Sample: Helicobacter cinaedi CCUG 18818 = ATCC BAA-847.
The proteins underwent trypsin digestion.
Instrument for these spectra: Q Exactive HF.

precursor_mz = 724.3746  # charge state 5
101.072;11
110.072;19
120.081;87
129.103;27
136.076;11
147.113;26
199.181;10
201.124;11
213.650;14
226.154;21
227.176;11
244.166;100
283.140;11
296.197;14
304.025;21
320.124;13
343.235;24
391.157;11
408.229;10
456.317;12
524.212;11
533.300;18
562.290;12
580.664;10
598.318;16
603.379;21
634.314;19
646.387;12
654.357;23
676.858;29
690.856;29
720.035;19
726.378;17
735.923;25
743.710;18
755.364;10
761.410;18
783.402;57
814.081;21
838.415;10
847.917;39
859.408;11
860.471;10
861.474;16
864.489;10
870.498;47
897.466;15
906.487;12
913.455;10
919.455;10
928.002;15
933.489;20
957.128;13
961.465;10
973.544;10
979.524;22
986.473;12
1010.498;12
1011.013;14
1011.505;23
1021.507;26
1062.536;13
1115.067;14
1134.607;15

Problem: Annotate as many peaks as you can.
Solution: 147.113 [y1] | 244.166 [y2] | 343.235 [y3] | 456.317 [y4] | 603.379 [y5] | 864.489 [y7] | 979.524 [y8] | 913.455 [y25³⁺] | 654.357 [b6] | 783.402 [b7] | 562.290 [b10²⁺] | 634.314 [b12²⁺] | 690.856 [b13²⁺] | 726.378 [b14²⁺] | 847.917 [b16²⁺] | 897.466 [b17²⁺] | 1011.013 [b19²⁺] | 720.035 [b20³⁺] | 1115.067 [b21²⁺] | 743.710 [b21³⁺] | 814.081 [b23³⁺] | 129.103 [y1-H2O] | 226.154 [y2-H2O] | 1011.505 [y18-NH3²⁺] | 283.140 [APN internal] | 408.229 [FFI internal] | 524.212 [DNFF internal] | 598.318 [PKDSGI internal] | 101.072 [immonium Q] | 110.072 [immonium H] | 120.081 [immonium F]

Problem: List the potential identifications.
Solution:
1. TPLRADEPKDSGIAQDVLNHAPNAQDNFFIVPK: secure, 99%

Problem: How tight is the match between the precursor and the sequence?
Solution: Calculated m/z 724.3728 implies an error of +2.5 ppm.

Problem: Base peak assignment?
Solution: Assignment for m/z 244.166: y2, i.e. the last 2 residues (PK), charge 1+.

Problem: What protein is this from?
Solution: Aspartyl/glutamyl-tRNA(Asn/Gln) amidotransferase subunit C (gatC, A0AAI8QHW7), residues 57 to 89.

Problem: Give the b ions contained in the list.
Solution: b6, b7, b10, b12, b13, b14, b16, b17, b19, b20, b21 and b23.